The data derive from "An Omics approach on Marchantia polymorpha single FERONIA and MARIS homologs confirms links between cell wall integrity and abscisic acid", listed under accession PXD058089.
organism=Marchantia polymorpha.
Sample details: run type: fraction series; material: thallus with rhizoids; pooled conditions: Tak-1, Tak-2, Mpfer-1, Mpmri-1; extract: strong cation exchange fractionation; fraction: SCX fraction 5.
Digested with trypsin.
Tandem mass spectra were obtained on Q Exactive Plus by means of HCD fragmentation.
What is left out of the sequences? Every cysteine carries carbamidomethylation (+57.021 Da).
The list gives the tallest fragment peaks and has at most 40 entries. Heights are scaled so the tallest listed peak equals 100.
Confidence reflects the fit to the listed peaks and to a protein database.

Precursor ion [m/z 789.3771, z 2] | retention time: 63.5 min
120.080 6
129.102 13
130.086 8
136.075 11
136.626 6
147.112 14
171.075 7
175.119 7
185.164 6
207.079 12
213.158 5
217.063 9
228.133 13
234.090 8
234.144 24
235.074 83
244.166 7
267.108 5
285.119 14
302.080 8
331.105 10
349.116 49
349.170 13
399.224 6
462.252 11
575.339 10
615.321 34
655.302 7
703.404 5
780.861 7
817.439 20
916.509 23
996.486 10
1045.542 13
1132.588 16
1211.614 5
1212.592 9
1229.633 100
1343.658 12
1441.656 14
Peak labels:
| m/z | ion |
|---|---|
| 1229.633 | y11 |
| 235.074 | b2 |
| 349.116 | b3 |
| 615.321 | y11^2+ |
| 234.144 | y2 |
| 916.509 | y8 |
| 817.439 | y7 |
| 1132.588 | y10 |
| 285.119 | b3-CH4SO |
| 147.112 | y1 |
| 1045.542 | y9 |
| 129.102 | y1-H2O |
| 349.170 | y3 |
| 207.079 | a2 |
| 462.252 | y4 |
| 575.339 | y5 |
| 331.105 | b3-H2O |
| 217.063 | b2-H2O |
| 130.086 | y1-NH3 |
| 171.075 | b2-CH4SO |
| 655.302 | int. PSEVNQ |
| 780.861 | precursor-NH3^2+ |
| 1211.614 | y11-H2O |
Shortlist:
1) M(ox)SNPSEVNQLLDSK (near certain)
Modified residues: oxidation on M1 | Chemical formula: C64H108N18O26S | Monoisotopic mass: 1576.7403 Da | Precursor mass error: -0.4 ppm | Explained intensity: 79% | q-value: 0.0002 | Measured neutral mass: 1576.740 Da | Order taken from the database: M1-S2, N8-Q9